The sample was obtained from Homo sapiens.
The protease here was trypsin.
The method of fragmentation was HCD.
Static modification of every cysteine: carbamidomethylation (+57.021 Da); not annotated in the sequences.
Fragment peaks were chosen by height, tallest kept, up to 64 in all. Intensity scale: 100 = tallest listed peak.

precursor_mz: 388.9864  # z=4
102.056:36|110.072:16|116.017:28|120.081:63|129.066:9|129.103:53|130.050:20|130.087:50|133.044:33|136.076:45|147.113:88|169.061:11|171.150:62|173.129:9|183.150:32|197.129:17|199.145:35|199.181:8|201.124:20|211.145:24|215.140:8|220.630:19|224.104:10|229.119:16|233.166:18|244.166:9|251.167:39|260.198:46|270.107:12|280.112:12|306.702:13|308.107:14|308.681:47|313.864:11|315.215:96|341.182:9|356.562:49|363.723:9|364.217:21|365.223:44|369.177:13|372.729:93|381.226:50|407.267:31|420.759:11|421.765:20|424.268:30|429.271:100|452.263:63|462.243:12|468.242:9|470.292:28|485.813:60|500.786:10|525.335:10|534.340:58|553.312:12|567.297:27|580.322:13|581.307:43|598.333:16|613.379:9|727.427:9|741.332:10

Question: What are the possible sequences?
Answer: VVEGTPLIDGRRLK
Match confidence: high, 99%

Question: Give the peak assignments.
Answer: 147.11 -> y1 | 260.20 -> y2 | 315.22 -> y5++ | 372.73 -> y6++ | 429.27 -> y7++ | 485.81 -> y8++ | 534.34 -> y9++ | 356.56 -> y9+++ | 613.38 -> y11++ | 452.26 -> y12+++ | 727.43 -> y13++ | 199.15 -> b2 | 129.10 -> y1-H2O | 130.09 -> y1-NH3 | 306.70 -> y5-NH3++ | 363.72 -> y6-H2O++ | 364.22 -> y6-NH3++ | 420.76 -> y7-NH3++ | 525.34 -> y9-H2O++ | 468.24 -> b5-H2O | 171.15 -> a2 | 183.15 -> internal PL-CO | 201.12 -> internal VE-CO | 211.15 -> internal PL | 229.12 -> internal VE | 102.06 -> immonium E

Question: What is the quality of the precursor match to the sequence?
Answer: The error is +4.4 ppm, given a calculated m/z of 388.9847.

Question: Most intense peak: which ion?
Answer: m/z 429.271 is labelled y7++, which refers to the last 7 residues (IDGRRLK), charge 2+.

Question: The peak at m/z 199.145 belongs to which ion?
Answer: m/z 199.145 is b2: the first 2 residues (VV), charge 1+.

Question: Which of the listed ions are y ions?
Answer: y1, y2, y5, y6, y7, y8, y9, y11, y12 and y13.